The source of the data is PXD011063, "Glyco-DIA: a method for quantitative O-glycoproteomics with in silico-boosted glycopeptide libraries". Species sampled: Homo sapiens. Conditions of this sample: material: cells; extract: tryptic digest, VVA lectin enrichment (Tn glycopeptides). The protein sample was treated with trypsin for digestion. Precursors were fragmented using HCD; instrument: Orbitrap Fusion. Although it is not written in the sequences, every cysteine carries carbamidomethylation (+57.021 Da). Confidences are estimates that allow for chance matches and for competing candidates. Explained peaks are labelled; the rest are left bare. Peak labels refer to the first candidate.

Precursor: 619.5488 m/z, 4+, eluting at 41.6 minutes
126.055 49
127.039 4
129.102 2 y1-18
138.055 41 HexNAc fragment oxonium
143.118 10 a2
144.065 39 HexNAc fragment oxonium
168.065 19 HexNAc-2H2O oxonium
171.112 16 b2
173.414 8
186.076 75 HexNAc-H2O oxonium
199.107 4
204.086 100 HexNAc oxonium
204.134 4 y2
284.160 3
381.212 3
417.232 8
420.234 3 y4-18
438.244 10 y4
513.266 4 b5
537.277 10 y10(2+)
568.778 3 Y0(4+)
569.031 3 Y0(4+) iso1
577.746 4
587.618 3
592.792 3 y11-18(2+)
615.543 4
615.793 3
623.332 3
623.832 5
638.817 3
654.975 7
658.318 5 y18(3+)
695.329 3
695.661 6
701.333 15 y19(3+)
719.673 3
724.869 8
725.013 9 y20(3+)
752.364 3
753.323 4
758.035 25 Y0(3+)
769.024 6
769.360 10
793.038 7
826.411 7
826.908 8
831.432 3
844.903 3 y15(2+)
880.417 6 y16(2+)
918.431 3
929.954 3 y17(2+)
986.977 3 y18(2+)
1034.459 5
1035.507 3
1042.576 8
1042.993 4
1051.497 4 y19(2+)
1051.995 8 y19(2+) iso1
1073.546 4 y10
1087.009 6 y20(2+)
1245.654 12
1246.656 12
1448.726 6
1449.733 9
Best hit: VAENVADKNEEPSSNHIPHGK with O-linked sugar of composition HexNAc1 (+203.079 Da); the site is not settled [probable]